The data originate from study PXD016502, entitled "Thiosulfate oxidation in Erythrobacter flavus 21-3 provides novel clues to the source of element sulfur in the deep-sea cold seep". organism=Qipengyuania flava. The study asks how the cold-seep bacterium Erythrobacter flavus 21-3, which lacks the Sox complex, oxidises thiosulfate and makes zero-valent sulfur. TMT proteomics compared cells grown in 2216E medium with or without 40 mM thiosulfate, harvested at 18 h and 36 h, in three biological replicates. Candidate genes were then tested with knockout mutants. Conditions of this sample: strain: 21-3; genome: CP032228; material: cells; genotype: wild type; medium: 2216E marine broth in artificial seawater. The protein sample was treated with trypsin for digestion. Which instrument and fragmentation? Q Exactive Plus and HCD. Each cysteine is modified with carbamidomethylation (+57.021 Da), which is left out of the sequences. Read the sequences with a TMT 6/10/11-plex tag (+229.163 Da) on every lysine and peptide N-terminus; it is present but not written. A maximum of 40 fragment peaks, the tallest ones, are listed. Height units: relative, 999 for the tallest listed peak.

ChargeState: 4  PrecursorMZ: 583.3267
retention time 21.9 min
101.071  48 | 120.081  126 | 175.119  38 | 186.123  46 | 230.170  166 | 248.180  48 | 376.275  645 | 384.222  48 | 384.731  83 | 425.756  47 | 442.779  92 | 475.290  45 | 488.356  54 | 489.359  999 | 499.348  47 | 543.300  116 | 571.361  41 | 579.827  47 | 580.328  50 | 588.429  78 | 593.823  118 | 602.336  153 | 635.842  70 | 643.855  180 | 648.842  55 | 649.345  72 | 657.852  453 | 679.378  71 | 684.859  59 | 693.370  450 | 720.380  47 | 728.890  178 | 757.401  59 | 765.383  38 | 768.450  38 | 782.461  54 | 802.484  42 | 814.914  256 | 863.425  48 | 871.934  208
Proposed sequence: LRPGDVW(+31.99)TQAAGDNVLK
Certainty: good
Chemical formula: C97[13C]8H170N26[15N]2O31 | Theoretical neutral mass: 2329.2796 Da | Precursor error: -0.8 ppm | Matched intensity: 77% | Bonds covered: 11 of 16 | Taxon: Qipengyuania flava | Order taken from the database: L1-D5, V6-W7
Marked peaks:
101.071  48 (imm Q) | 120.081  126 (?) | 175.119  38 (?) | 186.123  46 (?) | 230.170  166 (intact tag) | 248.180  48 (?) | 376.275  645 (y1) | 384.222  48 (?) | 384.731  83 (b5^2+) | 425.756  47 (b6-NH3^2+) | 442.779  92 (?) | 475.290  45 (?) | 488.356  54 (?) | 489.359  999 (y2) | 499.348  47 (?) | 543.300  116 (b7^2+) | 571.361  41 (?) | 579.827  47 (?) | 580.328  50 (?) | 588.429  78 (y3) | 593.823  118 (b8^2+) | 602.336  153 (?) | 635.842  70 (?) | 643.855  180 (?) | 648.842  55 (b9-H2O^2+) | 649.345  72 (b9-NH3^2+) | 657.852  453 (b9^2+) | 679.378  71 (?) | 684.859  59 (b10-NH3^2+) | 693.370  450 (b10^2+) | 720.380  47 (b11-NH3^2+) | 728.890  178 (b11^2+) | 757.401  59 (b12^2+) | 765.383  38 (?) | 768.450  38 (b5) | 782.461  54 (?) | 802.484  42 (?) | 814.914  256 (b13^2+) | 863.425  48 (b14-NH3^2+) | 871.934  208 (b14^2+)